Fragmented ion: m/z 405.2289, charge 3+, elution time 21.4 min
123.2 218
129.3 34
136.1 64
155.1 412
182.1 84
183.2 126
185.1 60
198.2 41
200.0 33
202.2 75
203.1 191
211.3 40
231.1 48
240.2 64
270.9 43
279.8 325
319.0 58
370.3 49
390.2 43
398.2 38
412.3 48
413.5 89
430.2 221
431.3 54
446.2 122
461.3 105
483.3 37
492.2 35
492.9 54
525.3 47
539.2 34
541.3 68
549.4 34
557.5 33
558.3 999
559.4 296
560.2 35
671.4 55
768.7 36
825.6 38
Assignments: 558.3 -> y5, 279.8 -> y5++, 559.4 -> y5 iso1, 203.1 -> a2, 446.2 -> b5, 461.3 -> y4, 413.5 -> y8++, 541.3 -> y5-NH3, 671.4 -> y6, 231.1 -> b2, 390.2 -> y3, 825.6 -> y8, 483.3 -> y10-H2O++
Best match: VMGTGPIPASRK - very strong, 99%
Mods: none; Chemical formula: C52H92N16O15S; Calculated monoisotopic mass: 1212.6649 Da; Error: -0.0 ppm; Matched intensity: 54%; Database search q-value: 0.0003

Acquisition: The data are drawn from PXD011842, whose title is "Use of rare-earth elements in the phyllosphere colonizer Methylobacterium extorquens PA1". Sample species: Methylorubrum extorquens PA1. Sample conditions: strain: PA1; material: bacterial cells. Proteins were cut into peptides with trypsin. Instrument: Orbitrap Fusion, HCD. Expect fragment mass errors of up to 0.5 m/z.